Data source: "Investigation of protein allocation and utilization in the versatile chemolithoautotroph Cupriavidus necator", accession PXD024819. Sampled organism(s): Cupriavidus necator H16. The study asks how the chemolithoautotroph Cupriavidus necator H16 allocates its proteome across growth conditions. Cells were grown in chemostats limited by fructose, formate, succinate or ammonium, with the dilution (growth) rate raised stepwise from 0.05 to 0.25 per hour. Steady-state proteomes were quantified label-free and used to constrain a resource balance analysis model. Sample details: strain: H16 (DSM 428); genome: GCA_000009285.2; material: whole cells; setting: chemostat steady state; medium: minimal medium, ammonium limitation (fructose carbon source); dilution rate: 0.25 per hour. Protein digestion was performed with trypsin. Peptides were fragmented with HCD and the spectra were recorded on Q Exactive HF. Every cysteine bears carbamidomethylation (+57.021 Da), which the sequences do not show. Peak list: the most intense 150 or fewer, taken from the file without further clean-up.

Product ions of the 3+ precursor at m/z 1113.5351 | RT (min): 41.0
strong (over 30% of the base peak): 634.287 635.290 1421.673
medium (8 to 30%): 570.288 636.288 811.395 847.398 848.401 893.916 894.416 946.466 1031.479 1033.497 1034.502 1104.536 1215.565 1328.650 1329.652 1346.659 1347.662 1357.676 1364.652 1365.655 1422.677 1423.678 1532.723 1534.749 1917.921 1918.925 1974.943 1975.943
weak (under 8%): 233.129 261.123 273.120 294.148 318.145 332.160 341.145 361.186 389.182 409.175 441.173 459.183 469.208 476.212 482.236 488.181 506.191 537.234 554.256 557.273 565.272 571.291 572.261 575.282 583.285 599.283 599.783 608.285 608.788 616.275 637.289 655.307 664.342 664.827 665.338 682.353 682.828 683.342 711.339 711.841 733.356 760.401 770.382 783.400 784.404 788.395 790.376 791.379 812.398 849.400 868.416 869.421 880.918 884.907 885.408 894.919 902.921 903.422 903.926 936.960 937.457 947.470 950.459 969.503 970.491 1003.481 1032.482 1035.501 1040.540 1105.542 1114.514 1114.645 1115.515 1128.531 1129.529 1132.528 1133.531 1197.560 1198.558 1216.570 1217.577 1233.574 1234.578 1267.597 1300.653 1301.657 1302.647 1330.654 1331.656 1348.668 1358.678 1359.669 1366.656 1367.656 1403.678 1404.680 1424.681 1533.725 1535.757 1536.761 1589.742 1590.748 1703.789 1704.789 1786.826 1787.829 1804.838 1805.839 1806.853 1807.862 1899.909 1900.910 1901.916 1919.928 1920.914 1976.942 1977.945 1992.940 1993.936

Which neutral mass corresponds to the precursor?
3337.583 Da [(m/z − 1.00728) × 3].

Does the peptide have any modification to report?
Yes. On the peptide: oxidation on M32.

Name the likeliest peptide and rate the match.
VGSHTTVEGYTTIGEGNTIGPYASVGGVPQDM(+15.99)K (very strong, 99%)

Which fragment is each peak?
294.15 = y(2) | 409.18 = y(3) | 537.23 = y(4) | 634.29 = y(5) | 733.36 = y(6) | 790.38 = y(7) | 847.40 = y(8) | 946.47 = y(9) | 1033.50 = y(10) | 1104.54 = y(11) | 1267.60 = y(12) | 1364.65 = y(13) | 682.83 = y(13)²⁺ | 1421.67 = y(14) | 711.34 = y(14)²⁺ | 1534.75 = y(15) | 1992.94 = y(20) | 482.24 = b(5) | 583.29 = b(6) | 682.35 = b(7) | 811.40 = b(8) | 868.42 = b(9) | 1031.48 = b(10) | 1132.53 = b(11) | 1233.57 = b(12) | 1346.66 = b(13) | 1403.68 = b(14) | 1532.72 = b(15) | 1589.74 = b(16) | 1703.79 = b(17) | 1804.84 = b(18) | 902.92 = b(18)²⁺ | 1917.92 = b(19) | 1974.94 = b(20) | 570.29 = y(5)-CH4SO | 616.28 = y(5)-H2O | 969.50 = y(10)-CH4SO | 1040.54 = y(11)-CH4SO | 1300.65 = y(13)-CH4SO | 1357.68 = y(14)-CH4SO | 565.27 = b(6)-H2O | 664.34 = b(7)-H2O | 1215.57 = b(12)-H2O | 608.29 = b(12)-H2O²⁺ | 1328.65 = b(13)-H2O | 664.83 = b(13)-H2O²⁺ | 1786.83 = b(18)-H2O | 893.92 = b(18)-H2O²⁺ | 1899.91 = b(19)-H2O | 950.46 = b(19)-H2O²⁺ | 783.40 = a(8) | 1003.48 = a(10) | 233.13 = int. PY-CO | 261.12 = int. PY | 273.12 = int. GNT | 318.15 = int. GPY | 332.16 = int. PYA | 341.15 = int. PQD | 389.18 = int. GPYA | 488.18 = int. PQDM(+15.99) | 575.28 = int. PYASVG | 571.29 = y(5)-CH4SO M+1 | 608.79 = b(12)-H2O²⁺ M+1 | 635.29 = y(5) M+1 | 636.29 = y(5) M+2 | 637.29 = y(5) M+3 | 711.84 = y(14)²⁺ M+1 | 784.40 = a(8) M+1 | 791.38 = y(7) M+1 | 812.40 = b(8) M+1 | 848.40 = y(8) M+1 | 849.40 = y(8) M+2 | 869.42 = b(9) M+1 | 894.42 = b(18)-H2O²⁺ M+1 | 894.92 = b(18)-H2O²⁺ M+2 | 903.42 = b(18)²⁺ M+1 | 903.93 = b(18)²⁺ M+2 | 947.47 = y(9) M+1 | 1032.48 = b(10) M+1 | 1034.50 = y(10) M+1 | 1035.50 = y(10) M+2 | 1105.54 = y(11) M+1 | 1133.53 = b(11) M+1 | 1216.57 = b(12)-H2O M+1 | 1217.58 = b(12)-H2O M+2 | 1234.58 = b(12) M+1 | 1301.66 = y(13)-CH4SO M+1 | 1329.65 = b(13)-H2O M+1 | 1330.65 = b(13)-H2O M+2 | 1331.66 = b(13)-H2O M+3 | 1347.66 = b(13) M+1 | 1348.67 = b(13) M+2 | 1358.68 = y(14)-CH4SO M+1 | 1365.66 = y(13) M+1 | 1366.66 = y(13) M+2 | 1367.66 = y(13) M+3 | 1404.68 = b(14) M+1 | 1422.68 = y(14) M+1 | 1423.68 = y(14) M+2 | 1424.68 = y(14) M+3 | 1533.73 = b(15) M+1 | 1535.76 = y(15) M+1 | 1536.76 = y(15) M+2 | 1590.75 = b(16) M+1 | 1704.79 = b(17) M+1 | 1787.83 = b(18)-H2O M+1 | 1805.84 = b(18) M+1 | 1806.85 = b(18) M+2 | 1807.86 = b(18) M+3 | 1900.91 = b(19)-H2O M+1 | 1901.92 = b(19)-H2O M+2 | 1918.93 = b(19) M+1 | 1919.93 = b(19) M+2 | 1975.94 = b(20) M+1 | 1976.94 = b(20) M+2 | 1977.95 = b(20) M+3 | 1993.94 = y(20) M+1